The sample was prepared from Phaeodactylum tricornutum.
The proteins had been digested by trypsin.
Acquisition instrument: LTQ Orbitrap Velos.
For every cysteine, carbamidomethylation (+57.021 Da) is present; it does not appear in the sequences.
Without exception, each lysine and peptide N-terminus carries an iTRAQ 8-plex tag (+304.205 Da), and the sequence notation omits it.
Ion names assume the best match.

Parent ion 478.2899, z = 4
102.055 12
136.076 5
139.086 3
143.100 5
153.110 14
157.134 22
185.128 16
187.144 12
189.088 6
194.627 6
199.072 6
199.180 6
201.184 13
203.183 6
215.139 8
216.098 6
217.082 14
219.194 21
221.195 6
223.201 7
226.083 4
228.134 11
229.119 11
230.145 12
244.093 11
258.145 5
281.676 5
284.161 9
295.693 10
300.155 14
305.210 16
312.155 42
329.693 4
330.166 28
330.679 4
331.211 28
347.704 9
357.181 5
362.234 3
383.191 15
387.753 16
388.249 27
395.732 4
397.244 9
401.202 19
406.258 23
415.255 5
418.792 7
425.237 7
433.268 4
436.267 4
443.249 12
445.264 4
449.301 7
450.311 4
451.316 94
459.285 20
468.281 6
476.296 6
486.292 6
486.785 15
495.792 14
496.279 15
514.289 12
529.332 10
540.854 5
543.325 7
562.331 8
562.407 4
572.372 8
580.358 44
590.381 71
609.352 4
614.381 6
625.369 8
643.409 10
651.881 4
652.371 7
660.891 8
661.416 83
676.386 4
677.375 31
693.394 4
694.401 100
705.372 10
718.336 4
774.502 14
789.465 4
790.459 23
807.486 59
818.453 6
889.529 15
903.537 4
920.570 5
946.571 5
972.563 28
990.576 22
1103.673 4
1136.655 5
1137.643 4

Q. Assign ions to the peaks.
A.
m/z 451.32: y1+ +K
m/z 580.36: y2+ +Q[+0.9840]
m/z 694.40: y3+ +N
m/z 347.70: y3++
m/z 807.49: y4+ +I
m/z 920.57: y5+ +I
m/z 1136.66: y7+ +DT
m/z 625.37: y8++ +I
m/z 660.89: y9++ +A
m/z 406.26: b1+ +T
m/z 590.38: b3+ +AI
m/z 661.42: b4+ +A
m/z 774.50: b5+ +I
m/z 889.53: b6+ +D
m/z 990.58: b7+ +T
m/z 1103.67: b8+ +I
m/z 677.38: y3-NH3+
m/z 790.46: y4-NH3+
m/z 395.73: y4-NH3++
m/z 903.54: y5-NH3+
m/z 651.88: y9-H2O++
m/z 652.37: y9-NH3++
m/z 459.29: b2-H2O+
m/z 572.37: b3-H2O+
m/z 643.41: b4-H2O+
m/z 972.56: b7-H2O+
m/z 449.30: a2+
m/z 157.13: AI-CO internal
m/z 185.13: AI internal
m/z 187.14: TI-CO internal
m/z 189.09: DT-CO internal
m/z 199.07: DT-H2O internal
m/z 215.14: TI internal
m/z 216.10: NQ[+0.9840]-CO internal
m/z 217.08: DT internal
m/z 228.13: IN internal
m/z 229.12: ID internal
m/z 244.09: NQ[+0.9840] internal
m/z 300.16: AID internal
m/z 312.16: IDT-H2O internal
m/z 330.17: IDT internal
m/z 401.20: AIDT internal
m/z 443.25: IDTI internal
m/z 305.21: whole tag

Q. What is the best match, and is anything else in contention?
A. {"TAIAIDTIINQ[+0.9840]K": "99%"}

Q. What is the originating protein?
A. ATP synthase subunit alpha (PTTT1_LOCUS15819, A0A8J9S2W4), residues 194 to 205; number of other genes with the same peptide: 1.

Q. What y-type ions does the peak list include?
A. y1, y2, y3, y4, y5, y7, y8 and y9.